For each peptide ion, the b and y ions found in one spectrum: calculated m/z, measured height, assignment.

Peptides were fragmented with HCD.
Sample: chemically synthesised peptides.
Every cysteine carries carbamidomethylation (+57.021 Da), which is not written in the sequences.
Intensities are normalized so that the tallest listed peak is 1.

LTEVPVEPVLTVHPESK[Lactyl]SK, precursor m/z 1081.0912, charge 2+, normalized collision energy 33
147.113/0.114 [y1]|215.139/0.330 [b2]|344.182/0.920 [b3]|443.250/0.089 [b4]|521.293/0.204 [y4]|639.371/0.094 [b6]
650.336/0.085 [y5]|747.388/1.000 [y6]|884.447/0.627 [y7]|983.516/0.190 [y8]|1084.563/0.224 [y9]|1197.647/0.125 [y10]
1393.769/0.391 [y12]|1718.932/0.149 [y15]

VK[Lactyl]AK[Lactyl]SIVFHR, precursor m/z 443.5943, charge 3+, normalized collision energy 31
156.593/0.026 [y2++]|175.119/0.535 [y1]|230.127/0.132 [y3++]|279.661/0.122 [y4++]|286.176/0.138 [b4++]|300.192/0.231 [b2]
312.178/0.241 [y2]|329.692/0.181 [b5++]|336.203/0.026 [y5++]|371.229/0.149 [b3]|379.719/0.022 [y6++]|386.234/0.012 [b6++]
459.246/1.000 [y3]|479.777/0.040 [y7++]|515.296/0.141 [y8++]|558.315/0.862 [y4]|571.345/0.151 [b4]|615.354/0.117 [y9++]
658.377/0.114 [b5]|671.399/0.132 [y5]|758.431/0.294 [y6]|771.461/0.045 [b6]|870.529/0.005 [b7]|958.547/0.050 [y7]
1029.584/0.045 [y8]

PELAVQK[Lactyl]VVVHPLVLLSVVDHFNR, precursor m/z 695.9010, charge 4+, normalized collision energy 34
175.119/0.084 [y1]|227.103/1.000 [b2]|287.148/0.143 [y4++]|289.162/0.072 [y2]|296.156/0.035 [y7+++]|340.187/0.464 [b3]
344.662/0.072 [y5++]|394.196/0.124 [y6++]|411.224/0.399 [b4]|419.737/0.153 [b7++]|436.230/0.182 [y3]|443.730/0.056 [y7++]
469.271/0.026 [b8++]|487.246/0.078 [y8++]|503.624/0.032 [y13+++]|510.292/0.198 [b5]|543.788/0.057 [y9++]|549.311/0.043 [y14+++]
573.289/0.750 [y4]|582.333/0.017 [y15+++]|600.330/0.060 [y10++]|636.869/0.053 [b11++]|638.351/0.092 [b6]|648.379/0.021 [y17+++]
649.864/0.059 [y11++]|688.316/0.455 [y5]|698.429/0.014 [b19+++]|706.406/0.033 [y12++]|715.084/0.022 [y18+++]|741.938/0.082 [b13++]
754.933/0.299 [y13++]|757.771/0.026 [y19+++]|787.385/0.556 [y6]|790.793/0.064 [y20+++]|791.472/0.184 [b14++]|814.472/0.182 [y21+++]
823.462/0.159 [y14++]|838.467/0.151 [b7]|848.014/0.097 [b15++]|852.167/0.019 [y22+++]|872.996/0.084 [y15++]|886.453/0.240 [y7]
922.531/0.142 [y16++]|937.535/0.094 [b8]|948.072/0.018 [b17++]|972.065/0.206 [y17++]|973.485/0.580 [y8]|1036.604/0.082 [b9]
1072.123/0.229 [y18++]|1086.569/0.362 [y9]|1135.672/0.042 [b10]|1136.152/0.096 [y19++]|1185.686/0.071 [y20++]|1199.653/0.294 [y10]
1221.205/0.047 [y21++]|1272.731/0.041 [b11]|1298.722/0.130 [y11]|1411.806/0.089 [y12]|1508.858/0.423 [y13]|1645.917/0.075 [y14]

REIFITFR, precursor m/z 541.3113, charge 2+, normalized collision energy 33
175.119/1.000 [y1]|286.151/0.105 [b2]|322.187/0.054 [y2]|399.235/0.063 [b3]|423.235/0.091 [y3]|536.319/0.076 [y4]
546.303/0.266 [b4]|659.388/0.300 [b5]|683.388/0.201 [y5]|760.435/0.360 [b6]|796.472/0.377 [y6]|907.504/0.262 [b7]
925.514/0.478 [y7]